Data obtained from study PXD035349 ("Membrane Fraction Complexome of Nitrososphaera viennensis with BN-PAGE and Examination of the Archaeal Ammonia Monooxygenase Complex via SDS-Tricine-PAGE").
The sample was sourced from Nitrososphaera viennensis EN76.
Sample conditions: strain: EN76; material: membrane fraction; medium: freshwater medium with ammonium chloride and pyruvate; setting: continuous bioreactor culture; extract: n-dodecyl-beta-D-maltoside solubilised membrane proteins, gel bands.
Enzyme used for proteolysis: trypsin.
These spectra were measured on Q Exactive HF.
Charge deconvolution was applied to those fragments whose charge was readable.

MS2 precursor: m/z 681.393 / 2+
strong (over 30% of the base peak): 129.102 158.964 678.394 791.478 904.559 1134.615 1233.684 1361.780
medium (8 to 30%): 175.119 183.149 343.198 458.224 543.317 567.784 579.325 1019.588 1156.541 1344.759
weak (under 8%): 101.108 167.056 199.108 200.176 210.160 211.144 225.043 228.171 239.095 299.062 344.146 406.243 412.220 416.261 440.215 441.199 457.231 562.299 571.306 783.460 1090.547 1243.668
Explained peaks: 175.119 y1 +R | 416.261 y3 +LQ | 579.325 y4 +Y | 678.394 y5 +V | 791.478 y6 +L | 904.559 y7 +I | 1019.588 y8 +D | 1134.615 y9 +D | 1233.684 y10 +V | 228.171 b2 +KV | 343.198 b3 +D | 458.224 b4 +D | 571.306 b5 +I | 783.460 b7 +LV | 562.299 y4-NH3 | 210.160 b2-H2O | 211.144 b2-NH3 | 440.215 b4-H2O | 441.199 b4-NH3 | 101.108 a1 | 200.176 a2 | 543.317 a5 | 1361.780 prec | 344.146 DDI internal | 457.231 DDIL internal
First choice: KVDDILVYLQR - 99%
Intensity explained: 72% | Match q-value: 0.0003 | From protein: Putative 2-alkenal reductase (NVIE_011300, A0A060HP70) | Location: 361-371 | Neutral mass: 1360.771 Da | Residues the ladder does not order: L9-Q10